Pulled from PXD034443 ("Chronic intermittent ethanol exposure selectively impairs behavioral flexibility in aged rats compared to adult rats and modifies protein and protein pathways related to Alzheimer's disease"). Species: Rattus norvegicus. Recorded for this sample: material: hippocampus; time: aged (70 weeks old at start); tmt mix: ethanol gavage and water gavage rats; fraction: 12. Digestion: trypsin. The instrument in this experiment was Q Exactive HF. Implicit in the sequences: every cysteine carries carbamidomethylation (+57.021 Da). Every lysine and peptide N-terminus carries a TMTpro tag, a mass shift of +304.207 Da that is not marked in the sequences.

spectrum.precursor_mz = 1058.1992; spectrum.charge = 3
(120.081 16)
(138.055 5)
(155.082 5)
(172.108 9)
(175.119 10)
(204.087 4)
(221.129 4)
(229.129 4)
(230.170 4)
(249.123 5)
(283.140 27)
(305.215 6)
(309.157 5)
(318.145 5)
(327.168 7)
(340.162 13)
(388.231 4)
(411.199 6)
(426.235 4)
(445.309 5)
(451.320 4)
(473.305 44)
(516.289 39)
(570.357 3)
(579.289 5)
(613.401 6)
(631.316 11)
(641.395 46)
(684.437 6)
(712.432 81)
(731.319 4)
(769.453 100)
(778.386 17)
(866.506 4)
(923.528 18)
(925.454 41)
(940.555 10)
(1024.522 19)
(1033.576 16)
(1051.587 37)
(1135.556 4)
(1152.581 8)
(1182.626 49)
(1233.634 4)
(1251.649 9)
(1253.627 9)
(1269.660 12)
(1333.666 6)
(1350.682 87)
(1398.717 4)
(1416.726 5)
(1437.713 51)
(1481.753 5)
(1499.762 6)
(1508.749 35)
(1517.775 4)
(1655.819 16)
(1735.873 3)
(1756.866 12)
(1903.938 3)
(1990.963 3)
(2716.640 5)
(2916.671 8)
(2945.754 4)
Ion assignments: y1 +R 175.119, y3 +NV 388.231, y5 +GA 516.289, y6 +D 631.316, y7 +F 778.386, y8 +F 925.454, y9 +V 1024.522, y10 +Q 1152.581, y11 +T 1253.627, y12 +P 1350.682, y13 +S 1437.713, y14 +A 1508.749, y15 +F 1655.819, y16 +T 1756.866, y17 +F 1903.938, y18 +S 1990.963, b2 +PA 473.305, b3 +P 570.357, b4 +A 641.395, b5 +A 712.432, b6 +G 769.453, b7 +P 866.506, b8 +G 923.528, b9 +Q 1051.587, b10 +M 1182.626, b11 +S 1269.660, b12 +F 1416.726, b13 +T 1517.775, b15 +FA 1735.873, y10-17 1135.556, y12-17 1333.666, b9-18 1033.576, b11-18 1251.649, b12-18 1398.717, b13-18 1499.762, a2 445.309, a4 613.401, a5 684.437, int GP 155.082, int FT-28 221.129, int FT 249.123, int PGQ 283.140, int PTQ-18 309.157, int PTQ 327.168, int GPGQ 340.162, int PTQV 426.235, imm F 120.081, cleaved tag 305.215
Proposed sequence: PAPAAGPGQMSFTFASPTQVFFDGANVR (confident, 99%)
Molecular formula: C138[13C]7H215N35[15N]2O41S | Calculated mass: 3171.5772 Da | Precursor mass error: -0.5 ppm | Intensity explained: 92% | Bond coverage: 24 of 27 | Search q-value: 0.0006 | Precursor neutral mass: 3171.576 Da | Order not shown by the fragments: P1-A2, G24-A25, N26-V27